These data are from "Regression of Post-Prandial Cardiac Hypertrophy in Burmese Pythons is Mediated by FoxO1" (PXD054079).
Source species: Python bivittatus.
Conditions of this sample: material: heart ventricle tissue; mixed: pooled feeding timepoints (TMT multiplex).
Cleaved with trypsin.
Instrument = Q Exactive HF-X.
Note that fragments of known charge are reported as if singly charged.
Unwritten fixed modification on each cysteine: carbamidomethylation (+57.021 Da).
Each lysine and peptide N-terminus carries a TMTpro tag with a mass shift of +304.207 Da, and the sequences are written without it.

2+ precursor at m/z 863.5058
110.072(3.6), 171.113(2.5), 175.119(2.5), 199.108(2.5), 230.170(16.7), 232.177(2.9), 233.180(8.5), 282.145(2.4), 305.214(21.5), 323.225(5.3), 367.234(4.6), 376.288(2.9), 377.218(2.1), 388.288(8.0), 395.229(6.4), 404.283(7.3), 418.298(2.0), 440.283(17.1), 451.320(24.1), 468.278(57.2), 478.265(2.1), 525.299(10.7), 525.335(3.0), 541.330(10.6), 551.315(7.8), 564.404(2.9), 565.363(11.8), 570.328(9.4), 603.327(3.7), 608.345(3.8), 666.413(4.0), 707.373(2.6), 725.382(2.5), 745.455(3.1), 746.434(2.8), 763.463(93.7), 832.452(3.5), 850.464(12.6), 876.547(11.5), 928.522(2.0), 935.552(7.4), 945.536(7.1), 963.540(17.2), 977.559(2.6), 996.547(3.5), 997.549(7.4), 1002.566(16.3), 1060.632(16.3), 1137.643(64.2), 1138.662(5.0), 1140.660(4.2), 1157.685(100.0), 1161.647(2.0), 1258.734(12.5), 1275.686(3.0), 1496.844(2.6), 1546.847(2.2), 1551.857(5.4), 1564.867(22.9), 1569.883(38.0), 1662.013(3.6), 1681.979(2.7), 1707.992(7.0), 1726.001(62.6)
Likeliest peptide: YTPPSLPTNK
Certainty: 99%
PTMs: only the fixed ones | Elemental formula: C67[13C]14H130N14[15N]4O22 | Monoisotopic mass: 1724.9958 Da | Error: +0.7 ppm | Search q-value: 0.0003 | Source protein: Poly(ADP-ribose) glycohydrolase-like (LOC103060812, A0A9F2R6Q2) | Protein positions: 432-441 | Protein's organism: Python bivittatus | Precursor neutral mass: 1724.997 Da | Order taken from the database: P4-S5
Annotated peaks: y1 at 451.320, y2 at 565.363, y3 at 666.413, y4 at 763.463, y5 at 876.547, y7 at 1060.632, y8 at 1157.685, y9 at 1258.734, b1 at 468.278, b5 at 850.464, b6 at 963.540, b8 at 1161.647, b9 at 1275.686, y4-H2O at 745.455, y4-NH3 at 746.434, y8-NH3 at 1140.660, b2-H2O at 551.315, b5-H2O at 832.452, b6-H2O at 945.536, a1 at 440.283, a2 at 541.330, a6 at 935.552, parent at 1726.001, internal-TP-CO at 171.113, internal-TP at 199.108, internal-PPS at 282.145, internal-PPSL at 395.229, cleaved tag at 305.214